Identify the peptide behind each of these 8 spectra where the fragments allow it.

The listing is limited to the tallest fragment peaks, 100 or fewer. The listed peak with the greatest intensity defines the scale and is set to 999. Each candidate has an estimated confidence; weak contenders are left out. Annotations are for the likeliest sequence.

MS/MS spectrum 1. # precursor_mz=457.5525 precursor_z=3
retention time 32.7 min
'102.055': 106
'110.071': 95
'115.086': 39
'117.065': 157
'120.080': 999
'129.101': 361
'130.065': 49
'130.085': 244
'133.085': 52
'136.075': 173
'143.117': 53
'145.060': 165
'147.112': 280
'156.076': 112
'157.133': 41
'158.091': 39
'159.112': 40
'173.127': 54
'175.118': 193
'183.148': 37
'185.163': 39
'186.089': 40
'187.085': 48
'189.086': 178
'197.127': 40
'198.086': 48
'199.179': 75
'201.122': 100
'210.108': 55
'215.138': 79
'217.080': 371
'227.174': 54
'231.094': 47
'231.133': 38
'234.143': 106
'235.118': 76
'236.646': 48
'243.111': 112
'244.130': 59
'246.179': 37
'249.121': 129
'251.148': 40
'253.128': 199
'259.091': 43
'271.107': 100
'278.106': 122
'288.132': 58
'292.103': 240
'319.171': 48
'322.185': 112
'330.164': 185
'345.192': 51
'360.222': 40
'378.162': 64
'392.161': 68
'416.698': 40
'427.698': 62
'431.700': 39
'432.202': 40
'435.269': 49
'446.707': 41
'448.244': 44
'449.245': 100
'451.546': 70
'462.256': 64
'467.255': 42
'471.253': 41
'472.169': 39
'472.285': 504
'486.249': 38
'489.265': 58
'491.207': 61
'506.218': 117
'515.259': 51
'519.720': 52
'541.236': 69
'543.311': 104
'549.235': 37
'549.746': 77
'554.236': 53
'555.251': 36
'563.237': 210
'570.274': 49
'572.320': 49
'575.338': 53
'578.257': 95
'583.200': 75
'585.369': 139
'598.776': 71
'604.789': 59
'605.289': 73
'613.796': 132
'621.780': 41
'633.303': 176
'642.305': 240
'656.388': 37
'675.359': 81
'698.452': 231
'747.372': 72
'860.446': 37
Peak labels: y1+ 147.112 | y2+ 246.179 | y3+ 360.222 | y4+ 489.265 | y6+ 675.359 | y10++ 570.274 | y11++ 613.796 | y12++ 642.305 | b2+ 145.060 | b6+ 583.200 | y1-H2O+ 129.101 | y1-NH3+ 130.085 | y4-H2O+ 471.253 | y11-H2O++ 604.789 | y11-NH3++ 605.289 | y12-H2O++ 633.303 | a2+ 117.065 | parent-H2O+++ 451.546 | E immonium 102.055
Leading candidate: SGSALELSVENVK + a calcium ion in place of two protons (+37.947 Da) (site open)
Match confidence: 90%
Protein: Protein phosphatase 1B (PPM1B, O75688)

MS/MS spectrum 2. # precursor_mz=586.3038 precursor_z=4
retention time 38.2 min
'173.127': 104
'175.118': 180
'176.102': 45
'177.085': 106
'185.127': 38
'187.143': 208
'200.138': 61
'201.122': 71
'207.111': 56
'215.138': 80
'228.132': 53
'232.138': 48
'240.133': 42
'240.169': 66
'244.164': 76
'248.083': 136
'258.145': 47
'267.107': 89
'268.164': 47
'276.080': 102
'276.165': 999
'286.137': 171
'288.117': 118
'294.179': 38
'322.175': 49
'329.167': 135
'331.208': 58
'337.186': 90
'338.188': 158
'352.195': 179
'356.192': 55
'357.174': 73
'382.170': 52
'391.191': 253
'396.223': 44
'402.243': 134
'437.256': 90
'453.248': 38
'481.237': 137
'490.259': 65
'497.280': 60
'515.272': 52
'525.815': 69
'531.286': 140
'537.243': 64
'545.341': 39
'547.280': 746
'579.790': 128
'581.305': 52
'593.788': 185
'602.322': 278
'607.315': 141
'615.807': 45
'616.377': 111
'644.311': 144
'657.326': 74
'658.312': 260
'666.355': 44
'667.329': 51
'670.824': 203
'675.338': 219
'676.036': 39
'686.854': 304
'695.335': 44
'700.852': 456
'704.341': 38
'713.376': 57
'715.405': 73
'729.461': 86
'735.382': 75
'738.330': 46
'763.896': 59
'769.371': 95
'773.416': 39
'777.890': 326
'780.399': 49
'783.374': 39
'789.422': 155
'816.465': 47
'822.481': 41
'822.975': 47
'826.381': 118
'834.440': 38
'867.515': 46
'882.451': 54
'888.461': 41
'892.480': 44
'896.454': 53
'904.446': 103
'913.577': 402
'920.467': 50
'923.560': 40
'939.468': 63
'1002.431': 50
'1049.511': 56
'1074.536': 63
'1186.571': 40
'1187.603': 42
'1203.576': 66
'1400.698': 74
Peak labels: y1+ 175.118 | y2+ 276.165 | y3+ 391.191 | y4+ 490.259 | y5+ 547.280 | y6+ 675.338 | b2+ 215.138 | b3+ 352.195 | b4+ 481.237 | b6+ 780.399 | b9++ 615.807 | b10++ 644.311 | b11+ 1400.698 | b11++ 700.852 | b13++ 777.890 | y6-H2O+ 657.326 | y6-NH3+ 658.312 | y6-H2O++ 329.167 | b13-NH3++ 769.371 | a2+ 187.143 | int. HE 267.107 | int. GIP 268.164 | int. GLQG 356.192 | int. PGLQ 396.223
Leading candidate: TLHEWLQQH(+57.02)GIPGLQGVDTR
Match confidence: 70%
Not ruled out: another sequence or form [30%]

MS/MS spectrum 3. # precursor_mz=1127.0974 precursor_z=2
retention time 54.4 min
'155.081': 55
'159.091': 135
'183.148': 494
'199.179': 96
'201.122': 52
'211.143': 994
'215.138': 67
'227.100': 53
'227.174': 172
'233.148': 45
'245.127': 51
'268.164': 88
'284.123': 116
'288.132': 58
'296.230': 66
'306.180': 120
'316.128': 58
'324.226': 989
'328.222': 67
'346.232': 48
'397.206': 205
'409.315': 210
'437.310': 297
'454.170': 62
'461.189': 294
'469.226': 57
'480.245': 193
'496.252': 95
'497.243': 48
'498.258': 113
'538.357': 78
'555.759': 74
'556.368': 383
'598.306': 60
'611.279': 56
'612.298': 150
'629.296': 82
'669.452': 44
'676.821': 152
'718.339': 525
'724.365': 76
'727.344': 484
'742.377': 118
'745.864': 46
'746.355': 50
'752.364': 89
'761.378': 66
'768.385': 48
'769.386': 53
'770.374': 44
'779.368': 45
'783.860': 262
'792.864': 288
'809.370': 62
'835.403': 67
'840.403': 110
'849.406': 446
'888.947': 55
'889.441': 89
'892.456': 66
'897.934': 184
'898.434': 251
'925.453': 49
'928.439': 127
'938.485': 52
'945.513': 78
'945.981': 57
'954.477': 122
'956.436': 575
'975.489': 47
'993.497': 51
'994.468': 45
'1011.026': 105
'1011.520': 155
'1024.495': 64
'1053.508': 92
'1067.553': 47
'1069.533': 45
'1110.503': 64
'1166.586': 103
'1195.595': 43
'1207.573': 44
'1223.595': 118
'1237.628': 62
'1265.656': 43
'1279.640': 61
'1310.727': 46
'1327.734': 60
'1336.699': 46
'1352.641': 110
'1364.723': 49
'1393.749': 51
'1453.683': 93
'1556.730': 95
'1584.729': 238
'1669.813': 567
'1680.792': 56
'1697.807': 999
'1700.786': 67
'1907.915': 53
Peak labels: y2+ 233.148 | y3+ 346.232 | y5+ 556.368 | y6+ 669.452 | b4+ 461.189 | b8+ 809.370 | b9+ 956.436 | b11+ 1110.503 | b11++ 555.759 | b12+ 1223.595 | b12++ 612.298 | b13+ 1352.641 | b13++ 676.821 | b14+ 1453.683 | b14++ 727.344 | b15+ 1584.729 | b15++ 792.864 | b16+ 1697.807 | b16++ 849.406 | b17++ 897.934 | b18++ 954.477 | b19++ 1011.026 | b20++ 1067.553 | y2-H2O+ 215.138 | y3-H2O+ 328.222 | y5-H2O+ 538.357 | b14-H2O++ 718.339 | b15-H2O++ 783.860 | b16-NH3+ 1680.792 | b16-H2O++ 840.403 | a9+ 928.439 | a12+ 1195.595 | a15+ 1556.730 | a16+ 1669.813 | int. PG 155.081 | int. LP-CO 183.148 | int. LL-CO 199.179 | int. LP 211.143 | int. LL 227.174 | int. FP 245.127 | int. PGL 268.164 | int. LPL 324.226 | int. PGLE 397.206 | int. LPLL 437.310 | int. PPPGF 496.252 | int. PGLET 498.258 | int. PGLETM 629.296 | b17++ isotope 898.434 | b19++ isotope 1011.520
Leading candidate: C(+57.02)GSRPPPGFPGLETMLPLLLT
Match confidence: 99%
Precursor mass error: +4.7 ppm
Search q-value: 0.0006
Protein: Multifunctional protein CAD (CAD, P27708)
Specificity: one end was not made by the enzyme

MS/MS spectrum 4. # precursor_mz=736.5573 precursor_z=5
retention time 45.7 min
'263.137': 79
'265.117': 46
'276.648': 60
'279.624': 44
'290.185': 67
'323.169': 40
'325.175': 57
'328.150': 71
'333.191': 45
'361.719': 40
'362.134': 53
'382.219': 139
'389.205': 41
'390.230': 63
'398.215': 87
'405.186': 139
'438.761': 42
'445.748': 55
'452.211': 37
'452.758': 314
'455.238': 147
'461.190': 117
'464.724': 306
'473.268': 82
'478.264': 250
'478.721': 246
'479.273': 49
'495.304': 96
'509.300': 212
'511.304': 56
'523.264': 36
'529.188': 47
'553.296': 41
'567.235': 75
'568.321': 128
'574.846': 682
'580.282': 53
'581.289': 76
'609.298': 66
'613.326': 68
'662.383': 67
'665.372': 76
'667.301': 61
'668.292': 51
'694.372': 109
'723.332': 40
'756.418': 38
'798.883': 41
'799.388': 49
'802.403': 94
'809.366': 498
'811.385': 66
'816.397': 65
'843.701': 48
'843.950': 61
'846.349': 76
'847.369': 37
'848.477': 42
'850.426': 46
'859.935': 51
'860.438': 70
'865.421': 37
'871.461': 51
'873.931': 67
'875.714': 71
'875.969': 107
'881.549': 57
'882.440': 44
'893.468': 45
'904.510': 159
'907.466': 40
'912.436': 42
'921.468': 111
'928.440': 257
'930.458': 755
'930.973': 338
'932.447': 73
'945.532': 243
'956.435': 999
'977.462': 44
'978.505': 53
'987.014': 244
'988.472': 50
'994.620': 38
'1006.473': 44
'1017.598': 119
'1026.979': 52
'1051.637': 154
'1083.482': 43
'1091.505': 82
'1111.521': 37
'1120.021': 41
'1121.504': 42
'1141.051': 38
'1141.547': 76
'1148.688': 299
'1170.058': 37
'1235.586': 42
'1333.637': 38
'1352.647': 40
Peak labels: y4+ 478.264 | y5+ 609.298 | y8+ 930.458 | y13++ 798.883 | y16++ 977.462 | y17++ 1026.979 | y18++ 1091.505 | y19++ 1141.051 | b3+ 455.238 | b4+ 568.321 | b5+ 665.372 | b5++ 333.191 | b7++ 445.748 | b10+ 1235.586 | y8-H2O+ 912.436 | a2+ 290.185 | y13++ isotope 799.388 | y19++ isotope 1141.547
Leading candidate: (+57.02)-IFHLPPQEDTYVEVDLEHEWTIPSHMPFSK
Match confidence: 20%
Not ruled out: IFH(+57.02)LPPQEDTYVEVDLEHEWTIPSHMPFSK [15%]; another sequence or form [65%]
Too few site-determining ions to place the modification firmly.

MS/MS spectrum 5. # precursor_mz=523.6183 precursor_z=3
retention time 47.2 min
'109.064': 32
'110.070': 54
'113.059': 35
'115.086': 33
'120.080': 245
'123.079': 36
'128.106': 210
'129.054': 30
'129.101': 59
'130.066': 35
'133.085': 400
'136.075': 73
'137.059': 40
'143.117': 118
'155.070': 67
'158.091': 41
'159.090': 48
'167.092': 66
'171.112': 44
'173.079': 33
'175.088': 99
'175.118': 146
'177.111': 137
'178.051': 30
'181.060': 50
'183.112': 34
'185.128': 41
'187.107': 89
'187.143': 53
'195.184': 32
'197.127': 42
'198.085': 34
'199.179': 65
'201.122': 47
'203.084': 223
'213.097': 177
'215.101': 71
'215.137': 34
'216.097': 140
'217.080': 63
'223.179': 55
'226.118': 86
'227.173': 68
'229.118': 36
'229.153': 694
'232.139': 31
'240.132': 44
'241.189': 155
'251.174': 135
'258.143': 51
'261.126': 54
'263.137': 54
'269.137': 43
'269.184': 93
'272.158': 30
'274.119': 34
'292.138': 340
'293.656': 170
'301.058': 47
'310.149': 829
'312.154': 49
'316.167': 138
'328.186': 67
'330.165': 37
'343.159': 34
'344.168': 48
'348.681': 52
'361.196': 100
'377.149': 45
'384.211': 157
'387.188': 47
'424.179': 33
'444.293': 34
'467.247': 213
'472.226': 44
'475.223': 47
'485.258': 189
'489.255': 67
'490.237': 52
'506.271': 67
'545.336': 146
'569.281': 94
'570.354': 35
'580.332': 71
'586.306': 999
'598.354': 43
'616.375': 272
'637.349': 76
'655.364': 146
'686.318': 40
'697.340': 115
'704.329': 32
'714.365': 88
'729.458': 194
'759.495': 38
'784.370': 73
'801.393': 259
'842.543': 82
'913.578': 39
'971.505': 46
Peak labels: y1+ 175.118 | y2+ 361.196 | y3+ 489.255 | y4+ 586.306 | y4++ 293.656 | y5+ 714.365 | y6+ 801.393 | y8+ 971.505 | b2+ 269.184 | b3+ 384.211 | b4+ 485.258 | b6+ 655.364 | y1-NH3+ 158.091 | y2-NH3+ 344.168 | y3-NH3+ 472.226 | y4-NH3+ 569.281 | y5-NH3+ 697.340 | y6-NH3+ 784.370 | b2-H2O+ 251.174 | b4-H2O+ 467.247 | b5-H2O+ 580.332 | b6-H2O+ 637.349 | a1+ 128.106 | a2+ 241.189 | int. GIS-H2O 240.132 | int. GIS 258.143 | int. TIG 272.158 | int. LDT-H2O 312.154 | int. LDT 330.165 | int. DTIG 387.188 | W immonium 159.090
Leading candidate: (+42.01)-LLDTIGISQPQWR
Match confidence: 90%
Precursor mass error: -1.8 ppm
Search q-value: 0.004
Protein: Multifunctional protein CAD (CAD, P27708)

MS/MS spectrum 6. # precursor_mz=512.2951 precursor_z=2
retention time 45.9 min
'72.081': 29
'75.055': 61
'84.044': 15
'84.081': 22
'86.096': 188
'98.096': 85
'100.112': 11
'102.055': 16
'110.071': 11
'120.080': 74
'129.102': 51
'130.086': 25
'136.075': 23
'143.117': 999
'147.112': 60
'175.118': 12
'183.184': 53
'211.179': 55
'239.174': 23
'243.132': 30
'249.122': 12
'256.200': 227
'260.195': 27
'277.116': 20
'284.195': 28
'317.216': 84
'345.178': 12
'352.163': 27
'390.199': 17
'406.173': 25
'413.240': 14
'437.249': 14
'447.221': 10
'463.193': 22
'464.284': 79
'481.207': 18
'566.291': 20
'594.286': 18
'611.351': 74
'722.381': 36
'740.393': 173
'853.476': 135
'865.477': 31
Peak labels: y1+ 147.112 | y2+ 260.195 | y3+ 317.216 | y4+ 464.284 | y5+ 611.351 | y6+ 740.393 | y7+ 853.476 | b2+ 284.195 | b3+ 413.240 | y1-H2O+ 129.102 | y1-NH3+ 130.086 | y6-H2O+ 722.381 | a1+ 143.117 | a2+ 256.200 | int. LE 243.132 | int. EF-CO 249.122 | int. EF 277.116 | int. FFG 352.163 | int. LEF 390.199 | int. EFFG 481.207 | E-H2O immonium 84.044 | K-NH3 immonium 84.081 | L/I immonium 86.096 | E immonium 102.055 | F immonium 120.080
Leading candidate: (+57.02)-ILEFFGLK
Match confidence: 85%
Not ruled out: another sequence or form [15%]
Precursor mass error: -4.3 ppm
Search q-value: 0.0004
Protein: Protein disulfide-isomerase (P4HB, P07237)

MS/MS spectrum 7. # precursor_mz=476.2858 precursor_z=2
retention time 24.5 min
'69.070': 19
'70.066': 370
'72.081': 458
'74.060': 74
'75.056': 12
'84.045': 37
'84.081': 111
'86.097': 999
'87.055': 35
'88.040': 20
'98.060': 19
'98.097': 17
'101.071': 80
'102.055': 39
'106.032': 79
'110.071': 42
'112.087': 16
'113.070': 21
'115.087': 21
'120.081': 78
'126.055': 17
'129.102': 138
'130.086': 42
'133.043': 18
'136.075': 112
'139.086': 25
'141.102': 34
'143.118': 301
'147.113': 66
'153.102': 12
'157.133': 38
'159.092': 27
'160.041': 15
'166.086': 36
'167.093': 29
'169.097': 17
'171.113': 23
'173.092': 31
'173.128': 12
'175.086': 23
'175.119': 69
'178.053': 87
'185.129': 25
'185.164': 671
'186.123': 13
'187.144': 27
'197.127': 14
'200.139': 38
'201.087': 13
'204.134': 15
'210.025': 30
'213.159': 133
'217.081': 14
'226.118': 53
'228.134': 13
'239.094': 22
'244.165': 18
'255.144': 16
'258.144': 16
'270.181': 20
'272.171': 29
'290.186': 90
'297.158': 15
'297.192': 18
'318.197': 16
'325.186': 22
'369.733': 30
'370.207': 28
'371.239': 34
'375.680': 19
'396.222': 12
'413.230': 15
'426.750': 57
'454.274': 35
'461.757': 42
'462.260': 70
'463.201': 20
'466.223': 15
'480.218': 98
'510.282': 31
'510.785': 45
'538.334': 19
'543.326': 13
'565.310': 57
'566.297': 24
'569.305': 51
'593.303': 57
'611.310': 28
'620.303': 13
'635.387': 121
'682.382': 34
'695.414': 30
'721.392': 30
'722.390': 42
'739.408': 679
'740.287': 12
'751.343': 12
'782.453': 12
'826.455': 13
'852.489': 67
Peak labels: y1+ 147.113 | y3+ 454.274 | y4+ 569.305 | y5+ 682.382 | y6+ 739.408 | y6++ 370.207 | y7+ 852.489 | y7++ 426.750 | b2+ 213.159 | b3+ 270.181 | y1-H2O+ 129.102 | y1-NH3+ 130.086 | y6-H2O+ 721.392 | y6-NH3+ 722.390 | a2+ 185.164 | int. IG-CO 143.118 | int. IG 171.113 | int. GIDH(+57.02) 480.218 | V immonium 72.081 | K-NH3 immonium 84.081 | L/I immonium 86.097 | D immonium 88.040 | H immonium 110.071
Leading candidate: VIGIDH(+57.02)IK
Match confidence: 70%
Not ruled out: another sequence or form [30%]

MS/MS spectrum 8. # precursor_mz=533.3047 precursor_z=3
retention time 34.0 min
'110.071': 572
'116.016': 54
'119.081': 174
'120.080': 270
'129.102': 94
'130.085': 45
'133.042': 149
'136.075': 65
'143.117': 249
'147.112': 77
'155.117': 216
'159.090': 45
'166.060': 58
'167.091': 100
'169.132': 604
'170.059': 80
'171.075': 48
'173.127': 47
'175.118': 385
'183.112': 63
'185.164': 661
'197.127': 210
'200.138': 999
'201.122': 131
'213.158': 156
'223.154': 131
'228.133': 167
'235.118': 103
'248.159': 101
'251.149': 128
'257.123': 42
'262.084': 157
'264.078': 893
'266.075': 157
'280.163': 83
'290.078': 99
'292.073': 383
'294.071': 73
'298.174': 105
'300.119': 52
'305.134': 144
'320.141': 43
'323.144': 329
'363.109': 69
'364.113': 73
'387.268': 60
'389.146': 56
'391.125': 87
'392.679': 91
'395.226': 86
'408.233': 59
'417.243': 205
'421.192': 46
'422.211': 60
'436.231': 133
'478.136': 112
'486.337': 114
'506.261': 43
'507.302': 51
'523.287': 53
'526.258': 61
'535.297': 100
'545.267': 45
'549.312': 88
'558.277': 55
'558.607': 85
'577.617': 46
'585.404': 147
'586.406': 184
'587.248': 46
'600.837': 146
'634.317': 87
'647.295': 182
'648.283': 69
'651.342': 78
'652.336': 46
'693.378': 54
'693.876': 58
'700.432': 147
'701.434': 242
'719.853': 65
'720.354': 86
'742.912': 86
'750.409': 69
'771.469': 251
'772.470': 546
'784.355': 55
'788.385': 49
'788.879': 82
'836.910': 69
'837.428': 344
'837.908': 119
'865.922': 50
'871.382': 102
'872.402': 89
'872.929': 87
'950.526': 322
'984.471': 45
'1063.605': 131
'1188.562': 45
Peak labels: y1+ 147.112 | y2+ 248.159 | y3+ 395.226 | y4+ 523.287 | y5+ 651.342 | y6+ 750.409 | y8+ 950.526 | y9+ 1063.605 | y10++ 600.837 | y12++ 693.378 | y13++ 742.912 | b2+ 213.158 | b5+ 535.297 | y1-H2O+ 129.102 | y1-NH3+ 130.085 | y4-NH3+ 506.261 | y5-NH3+ 634.317 | a2+ 185.164 | a5+ 507.302 | int. GQH 323.144 | int. VGQH 422.211 | H immonium 110.071 | F immonium 120.080 | y12++ isotope 693.876
Leading candidate: LVGQHILSVQQFTK
Match confidence: 99%
Precursor mass error: -4.1 ppm
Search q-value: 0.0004
Protein: Multifunctional protein CAD (CAD, P27708)
Specificity: one end was not made by the enzyme

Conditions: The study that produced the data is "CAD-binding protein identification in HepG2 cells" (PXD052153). Source organism: Homo sapiens. Conditions of this sample: strain: HepG2; material: cell lysate; genotype: stable expression of FLAG-tagged CAD; treatment: pull-down with bait FLAG-CAD; extract: anti-FLAG M2 affinity purification, on-bead tryptic digest. The digestion used trypsin. How were the spectra acquired? On Q Exactive, using HCD.